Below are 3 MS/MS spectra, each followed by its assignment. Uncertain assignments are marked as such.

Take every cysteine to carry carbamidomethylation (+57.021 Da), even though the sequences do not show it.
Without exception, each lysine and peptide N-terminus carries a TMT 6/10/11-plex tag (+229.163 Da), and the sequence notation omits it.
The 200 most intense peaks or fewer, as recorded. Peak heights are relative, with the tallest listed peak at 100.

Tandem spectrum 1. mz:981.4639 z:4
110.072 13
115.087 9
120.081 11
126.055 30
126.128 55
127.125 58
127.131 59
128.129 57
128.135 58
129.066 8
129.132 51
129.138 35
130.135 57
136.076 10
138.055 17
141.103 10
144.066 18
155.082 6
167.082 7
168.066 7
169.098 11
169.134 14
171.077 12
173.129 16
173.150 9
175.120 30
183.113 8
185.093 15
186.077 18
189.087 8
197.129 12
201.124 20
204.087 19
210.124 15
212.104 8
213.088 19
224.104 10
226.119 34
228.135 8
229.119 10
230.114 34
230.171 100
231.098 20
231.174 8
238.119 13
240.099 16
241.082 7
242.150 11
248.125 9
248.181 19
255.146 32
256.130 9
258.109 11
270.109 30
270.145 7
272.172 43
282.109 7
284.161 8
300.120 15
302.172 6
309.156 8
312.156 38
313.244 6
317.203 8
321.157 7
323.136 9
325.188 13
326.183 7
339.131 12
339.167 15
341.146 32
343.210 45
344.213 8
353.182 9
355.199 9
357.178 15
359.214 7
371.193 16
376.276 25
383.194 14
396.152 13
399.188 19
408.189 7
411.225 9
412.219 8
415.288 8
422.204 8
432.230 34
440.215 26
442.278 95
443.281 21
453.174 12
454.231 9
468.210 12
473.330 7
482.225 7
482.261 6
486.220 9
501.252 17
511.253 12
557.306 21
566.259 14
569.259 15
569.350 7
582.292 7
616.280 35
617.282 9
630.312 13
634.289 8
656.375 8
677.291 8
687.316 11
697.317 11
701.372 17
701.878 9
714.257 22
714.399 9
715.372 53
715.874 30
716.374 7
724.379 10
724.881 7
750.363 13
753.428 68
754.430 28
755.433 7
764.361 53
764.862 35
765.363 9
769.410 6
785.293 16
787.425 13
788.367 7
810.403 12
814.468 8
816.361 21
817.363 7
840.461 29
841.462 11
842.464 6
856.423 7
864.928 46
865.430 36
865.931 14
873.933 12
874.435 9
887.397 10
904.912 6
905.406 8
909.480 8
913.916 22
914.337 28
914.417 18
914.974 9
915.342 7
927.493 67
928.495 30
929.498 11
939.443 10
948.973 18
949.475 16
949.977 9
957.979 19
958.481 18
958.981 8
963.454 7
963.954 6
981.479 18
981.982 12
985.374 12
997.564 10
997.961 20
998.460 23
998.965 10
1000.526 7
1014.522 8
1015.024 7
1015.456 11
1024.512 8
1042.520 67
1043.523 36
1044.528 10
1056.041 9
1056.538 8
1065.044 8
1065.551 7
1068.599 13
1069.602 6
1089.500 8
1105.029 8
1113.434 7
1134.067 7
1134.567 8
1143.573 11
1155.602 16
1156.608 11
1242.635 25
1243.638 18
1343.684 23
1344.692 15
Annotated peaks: 230.17 [whole tag] | 442.28 [y4] | 753.43 [y7] | 927.49 [y9] | 1042.52 [y10] | 127.13 [reporter] | 127.13 [reporter] | 128.14 [reporter] | 128.13 [reporter] | 130.14 [reporter] | 126.13 [reporter] | 715.37 [b10-98(2+)] | 764.36 [b10(2+)] | 129.13 [reporter] | 864.93 [b13-98(2+)] | 343.21 [y3] | 272.17 [y2] | 312.16 [int PVD] | 865.43 [b13-98(2+) 13C] | 1043.52 [y10 13C] | 129.14 [reporter] | 616.28 [b4-98] | 764.86 [b10(2+) 13C] | 432.23 [b2] | 255.15 [y2-17] | 175.12 [y1] | 928.50 [y9 13C] | 715.87 [b10-98(2+) 13C] | 840.46 [y8] | 754.43 [y7 13C] | 914.34 [b6] | 1242.64 [y12] | 1343.68 [y13] | 998.46 [b15-18(2+) 13C] | 714.26 [b4] | 913.92 [b13(2+)] | 443.28 [y4 13C] | 816.36 [b6-98] | 557.31 [y5] | 997.96 [b15-18(2+)] | 201.12 [int SL] | 957.98 [b15-98(2+)] | 399.19 [int PSDV] | 1243.64 [y12 13C] | 914.42 [b13(2+) 13C] | 958.48 [b15-98(2+) 13C] | 501.25 [b3-98] | 173.13 [int SL-28] | 371.19 [int SSPV] | 1155.60 [y11] | 785.29 [b5] | 185.09 [int PS] | 1344.69 [y13 13C] | 300.12 [int PSD] | 383.19 [int DVAP] | 169.13 [int PV-28] | 865.93 [b13-98(2+) 13C2] | 171.08 [int TS-18] | 197.13 [int PV] | 985.37 [b7] | 1156.61 [y11 13C] | 929.50 [y9 13C2] | 169.10 [int AP] | 687.32 [b5-98] | 1015.46 [b8-98] | 841.46 [y8 13C] | 998.97 [b15-18(2+) 13C2] | 141.10 [int AP-28] | 887.40 [b7-98] | 229.12 [int LD] | 1044.53 [y10 13C2] | 765.36 [b10(2+) 13C2] | 411.23 [int PVDV] | 486.22 [int PSDVS] | 617.28 [b4-98 13C] | 1105.03 [b17-18(2+)] | 656.38 [y6] | 284.16 [int SPV] | 1014.52 [b16-98(2+)] | 415.29 [int GK] | 189.09 [int TS] | 958.98 [b15-98(2+) 13C2] | 344.21 [y3 13C] | 905.41 [b13-17(2+)] | 1024.51 [y10-18] | 909.48 [y9-18] | 412.22 [y8-17(2+)] | 183.11 [int SL-18] | 1065.04 [b17-98(2+)] | 317.20 [b1] | 231.17 [whole tag 13C] | 1015.02 [b16-98(2+) 13C] | 167.08 [int PS-18] | 282.11 [int PSD-18] | 915.34 [b6 13C] | 963.45 [b14(2+)] | 817.36 [b6-98 13C] | 755.43 [y7 13C2] | 716.37 [b10-98(2+) 13C2] | 1113.43 [b8] | 326.18 [y3-17] | 1065.55 [b17-98(2+) 13C] | 842.46 [y8 13C2] | 963.95 [b14(2+) 13C] | 482.26 [int PVDVA] | 904.91 [b13-18(2+)] | 302.17 [int SLT]
Best match: SDS(ph)DAEAQGKPSDVSLTS(ph)SVTSLDSSPVDVAPR [30%]; or SDS(ph)DAEAQGKPSDVSLTSS(ph)VTSLDSSPVDVAPR [25%]; or SDS(ph)DAEAQGKPSDVS(ph)LTSSVTSLDSSPVDVAPR [20%]; or SDS(ph)DAEAQGKPSDVSLT(ph)SSVTSLDSSPVDVAPR [10%]
Measured neutral mass: 3921.826 Da

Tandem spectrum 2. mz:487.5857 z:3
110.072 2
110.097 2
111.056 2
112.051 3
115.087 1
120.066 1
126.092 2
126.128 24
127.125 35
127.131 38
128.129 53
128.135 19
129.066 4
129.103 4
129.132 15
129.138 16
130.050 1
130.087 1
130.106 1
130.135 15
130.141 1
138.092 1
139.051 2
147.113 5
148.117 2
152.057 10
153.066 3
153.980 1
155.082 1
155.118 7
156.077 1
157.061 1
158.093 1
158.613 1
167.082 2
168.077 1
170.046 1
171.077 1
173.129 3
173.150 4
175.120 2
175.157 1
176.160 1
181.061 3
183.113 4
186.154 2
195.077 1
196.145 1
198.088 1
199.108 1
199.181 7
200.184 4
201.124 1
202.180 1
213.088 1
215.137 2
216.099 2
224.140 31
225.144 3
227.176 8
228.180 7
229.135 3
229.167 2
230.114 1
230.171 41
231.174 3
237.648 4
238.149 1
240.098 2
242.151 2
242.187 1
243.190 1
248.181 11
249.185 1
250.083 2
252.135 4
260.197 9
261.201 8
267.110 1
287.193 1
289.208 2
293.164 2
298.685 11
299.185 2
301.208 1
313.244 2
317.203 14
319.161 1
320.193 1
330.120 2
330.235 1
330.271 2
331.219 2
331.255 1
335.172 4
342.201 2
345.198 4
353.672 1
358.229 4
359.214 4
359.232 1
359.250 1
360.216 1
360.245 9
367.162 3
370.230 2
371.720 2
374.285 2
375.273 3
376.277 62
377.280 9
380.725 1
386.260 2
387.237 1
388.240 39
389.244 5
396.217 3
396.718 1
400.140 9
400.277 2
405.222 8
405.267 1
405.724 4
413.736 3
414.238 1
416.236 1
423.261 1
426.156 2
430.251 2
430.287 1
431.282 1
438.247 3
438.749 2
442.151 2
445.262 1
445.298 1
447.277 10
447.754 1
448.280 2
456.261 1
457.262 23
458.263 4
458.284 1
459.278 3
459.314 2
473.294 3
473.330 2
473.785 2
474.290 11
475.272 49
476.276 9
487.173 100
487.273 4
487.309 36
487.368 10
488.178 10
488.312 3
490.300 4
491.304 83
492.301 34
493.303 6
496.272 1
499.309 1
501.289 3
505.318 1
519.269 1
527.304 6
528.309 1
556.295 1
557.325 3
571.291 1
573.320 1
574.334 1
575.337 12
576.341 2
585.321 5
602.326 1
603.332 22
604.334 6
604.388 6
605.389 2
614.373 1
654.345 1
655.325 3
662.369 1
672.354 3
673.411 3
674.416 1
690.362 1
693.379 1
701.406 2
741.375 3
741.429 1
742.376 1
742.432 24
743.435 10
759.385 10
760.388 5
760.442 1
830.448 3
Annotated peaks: 491.30 [y2] | 376.28 [y1] | 128.13 [reporter] | 475.27 [b3] | 230.17 [whole tag] | 388.24 [b2] | 127.13 [reporter] | 127.13 [reporter] | 492.30 [y2 13C] | 126.13 [reporter] | 457.26 [b3-18] | 603.33 [b4] | 128.14 [reporter] | 129.14 [reporter] | 130.14 [reporter] | 129.13 [reporter] | 317.20 [b1] | 575.34 [a4] | 447.28 [a3] | 759.39 [b6-98] | 476.28 [b3 13C] | 377.28 [y1 13C] | 360.25 [a2] | 604.39 [y3] | 604.33 [b4 13C] | 493.30 [y2 13C2] | 389.24 [b2 13C] | 760.39 [b6-98 13C] | 585.32 [b4-18] | 458.26 [b3-18 13C] | 473.29 [y2-18] | 673.41 [y4-98] | 672.35 [b5-18] | 231.17 [whole tag 13C] | 576.34 [a4 13C] | 289.21 [a1] | 370.23 [b2-18] | 448.28 [a3 13C] | 216.10 [int SQ] | 605.39 [y3 13C] | 760.44 [y5-98] | 662.37 [a5] | 198.09 [int SQ-18] | 674.42 [y4-98 13C] | 359.25 [y1-17] | 380.73 [y5-98(2+)] | 690.36 [b5] | 130.14 [reporter]
Best match: SASQSS(ph)LDK [55%]; or SASQS(ph)SLDK [40%]
Measured neutral mass: 1459.735 Da

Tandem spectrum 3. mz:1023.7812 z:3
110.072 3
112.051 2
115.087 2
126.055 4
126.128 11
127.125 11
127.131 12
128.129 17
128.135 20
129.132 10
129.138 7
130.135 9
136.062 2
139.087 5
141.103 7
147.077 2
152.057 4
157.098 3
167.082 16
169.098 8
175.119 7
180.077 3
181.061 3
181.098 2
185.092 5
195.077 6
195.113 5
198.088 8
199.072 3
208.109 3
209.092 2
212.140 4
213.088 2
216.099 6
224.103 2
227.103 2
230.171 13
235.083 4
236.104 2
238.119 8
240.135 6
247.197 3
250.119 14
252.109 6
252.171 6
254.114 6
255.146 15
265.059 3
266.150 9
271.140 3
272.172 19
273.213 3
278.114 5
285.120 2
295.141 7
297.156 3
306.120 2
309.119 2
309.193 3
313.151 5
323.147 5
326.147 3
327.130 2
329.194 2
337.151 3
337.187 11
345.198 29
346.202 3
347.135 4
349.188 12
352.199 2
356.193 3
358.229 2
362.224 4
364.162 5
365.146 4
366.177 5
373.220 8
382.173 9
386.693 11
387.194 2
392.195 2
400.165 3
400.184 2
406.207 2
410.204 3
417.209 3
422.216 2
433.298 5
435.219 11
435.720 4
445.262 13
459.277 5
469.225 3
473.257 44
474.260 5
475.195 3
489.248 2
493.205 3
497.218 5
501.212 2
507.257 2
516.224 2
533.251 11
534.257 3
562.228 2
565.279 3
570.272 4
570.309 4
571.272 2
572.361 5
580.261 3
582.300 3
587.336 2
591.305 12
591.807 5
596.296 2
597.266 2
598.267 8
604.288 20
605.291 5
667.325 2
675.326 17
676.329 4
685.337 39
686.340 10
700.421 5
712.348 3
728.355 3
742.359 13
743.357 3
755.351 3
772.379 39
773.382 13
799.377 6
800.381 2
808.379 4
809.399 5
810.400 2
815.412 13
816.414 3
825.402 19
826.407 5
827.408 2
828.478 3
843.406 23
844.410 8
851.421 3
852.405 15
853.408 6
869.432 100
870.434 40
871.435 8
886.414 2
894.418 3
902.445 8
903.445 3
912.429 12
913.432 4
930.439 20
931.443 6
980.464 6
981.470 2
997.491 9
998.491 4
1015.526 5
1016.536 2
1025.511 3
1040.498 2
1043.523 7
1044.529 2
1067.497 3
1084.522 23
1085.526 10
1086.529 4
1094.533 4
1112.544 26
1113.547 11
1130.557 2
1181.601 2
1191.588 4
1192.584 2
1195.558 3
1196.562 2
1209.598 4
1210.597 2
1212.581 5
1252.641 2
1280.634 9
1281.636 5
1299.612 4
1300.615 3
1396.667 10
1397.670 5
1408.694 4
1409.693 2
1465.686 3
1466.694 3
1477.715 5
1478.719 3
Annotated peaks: 869.43 [y8] | 473.26 [b2] | 870.43 [y8 13C] | 685.34 [b4] | 772.38 [y7] | 345.20 [b1] | 1112.54 [b9-98] | 843.41 [b6] | 1084.52 [y10] | 930.44 [b7] | 128.14 [reporter] | 604.29 [y5] | 825.40 [b6-18] | 272.17 [y2] | 128.13 [reporter] | 675.33 [y6] | 167.08 [int PS-18] | 852.41 [y8-17] | 255.15 [y2-17] | 445.26 [a2] | 230.17 [whole tag] | 742.36 [b5] | 815.41 [a6] | 773.38 [y7 13C] | 912.43 [b7-18] | 127.13 [reporter] | 126.13 [reporter] | 435.22 [y8(2+)] | 127.13 [reporter] | 337.19 [int PPAA] | 1113.55 [b9-98 13C] | 533.25 [y4] | 386.69 [y7(2+)] | 129.13 [reporter] | 1085.53 [y10 13C] | 686.34 [b4 13C] | 1396.67 [y13] | 266.15 [int PPA] | 997.49 [y9] | 130.14 [reporter] | 1280.63 [b11-98] | 198.09 [int SQ-18] | 844.41 [b6 13C] | 169.10 [int PA] | 598.27 [int PPAACT] | 871.44 [y8 13C2] | 902.45 [a7] | 373.22 [y3] | 129.14 [reporter] | 1043.52 [b8] | 141.10 [int PA-28] | 175.12 [y1] | 295.14 [int PSQ-18] | 240.14 [int PAA] | 853.41 [y8-17 13C] | 216.10 [int SQ] | 931.44 [b7 13C] | 980.46 [y9-17] | 605.29 [y5 13C] | 195.11 [int PP] | 313.15 [int PSQ] | 474.26 [b2 13C] | 497.22 [int PPAAC] | 1397.67 [y13 13C] | 1281.64 [b11-98 13C] | 1212.58 [y11] | 1015.53 [a8] | 185.09 [int PS] | 826.41 [b6-18 13C] | 1209.60 [b10-98] | 676.33 [y6 13C] | 1408.69 [b12-98] | 1299.61 [y12] | 913.43 [b7-18 13C] | 1086.53 [y10 13C2] | 998.49 [y9 13C] | 570.31 [b3] | 435.72 [y8(2+) 13C] | 816.41 [a6 13C] | 1025.51 [b8-18] | 851.42 [y8-18] | 1465.69 [y14-98] | 265.06 [int S(ph)P] | 903.45 [a7 13C] | 400.17 [int PAAC] | 297.16 [int PAQ] | 743.36 [b5 13C] | 1067.50 [y10-17] | 356.19 [y3-17] | 1300.62 [y12 13C] | 157.10 [int PS-28] | 1466.69 [y14-98 13C] | 346.20 [b1 13C] | 410.20 [int SQPP] | 1195.56 [y11-17] | 534.26 [y4 13C] | 755.35 [y7-17] | 400.18 [int PSQS] | 387.19 [y7(2+) 13C] | 1044.53 [b8 13C] | 667.33 [b4-18] | 1016.54 [a8 13C] | 501.21 [int PAACT] | 827.41 [b6-18 13C2] | 1409.69 [b12-98 13C] | 571.27 [int PDGTSL] | 1196.56 [y11-17 13C] | 1210.60 [b10-98 13C] | 516.22 [y4-17] | 981.47 [y9-17 13C] | 213.09 [int PD]
Best match: DQPDGTSLS(ph)PAQS(ph)PSQSQPPAACTPR [99%]
Mods: phosphorylation on S9 and phosphorylation on S13
Chemical formula: C117[13C]4H196N35[15N]O51P2S
Matched intensity: 77%
Measured neutral mass: 3068.322 Da

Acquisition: Sample: Mus musculus. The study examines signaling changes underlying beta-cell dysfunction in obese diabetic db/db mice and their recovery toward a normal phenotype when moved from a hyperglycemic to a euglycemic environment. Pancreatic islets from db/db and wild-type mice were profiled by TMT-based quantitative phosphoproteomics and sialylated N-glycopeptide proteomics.